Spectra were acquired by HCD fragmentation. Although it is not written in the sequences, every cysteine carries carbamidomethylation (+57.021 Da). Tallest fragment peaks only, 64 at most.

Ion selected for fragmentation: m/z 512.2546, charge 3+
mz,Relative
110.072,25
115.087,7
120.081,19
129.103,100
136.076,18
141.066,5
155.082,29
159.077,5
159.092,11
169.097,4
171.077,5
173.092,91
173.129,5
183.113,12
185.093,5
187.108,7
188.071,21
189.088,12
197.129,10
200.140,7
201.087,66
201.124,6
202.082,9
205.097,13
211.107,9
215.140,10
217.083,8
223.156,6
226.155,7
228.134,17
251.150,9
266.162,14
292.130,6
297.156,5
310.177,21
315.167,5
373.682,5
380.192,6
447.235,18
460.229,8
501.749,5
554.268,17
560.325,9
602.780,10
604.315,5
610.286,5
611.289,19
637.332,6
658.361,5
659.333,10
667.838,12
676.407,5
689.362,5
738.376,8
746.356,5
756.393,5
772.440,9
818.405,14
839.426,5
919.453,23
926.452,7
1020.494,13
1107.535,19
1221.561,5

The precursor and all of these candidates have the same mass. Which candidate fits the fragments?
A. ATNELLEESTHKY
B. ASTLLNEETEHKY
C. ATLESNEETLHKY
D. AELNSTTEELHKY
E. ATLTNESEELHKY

D, that is, AELNSTTEELHKY.

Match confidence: 0.99
Fragment assignments: 110.072 = H immonium, 136.076 = Y immonium, 171.077 = int ST-H2O, 173.092 = a2, 189.088 = int ST, 200.140 = int LN-CO, 201.087 = b2, 202.082 = int NS, 223.156 = int LH-CO, 228.134 = int LN, 251.150 = int LH, 266.162 = int HK, 297.156 = int LNS-H2O, 310.177 = y2, 315.167 = int LNS, 380.192 = int ELH, 447.235 = y3, 460.229 = y7 2+, 501.749 = y8-H2O 2+, 554.268 = y9 2+, 560.325 = y4, 602.780 = y10-NH3 2+, 611.289 = y10 2+, 667.838 = y11 2+, 689.362 = y5, 818.405 = y6, 919.453 = y7, 1020.494 = y8, 1107.535 = y9, 1221.561 = y10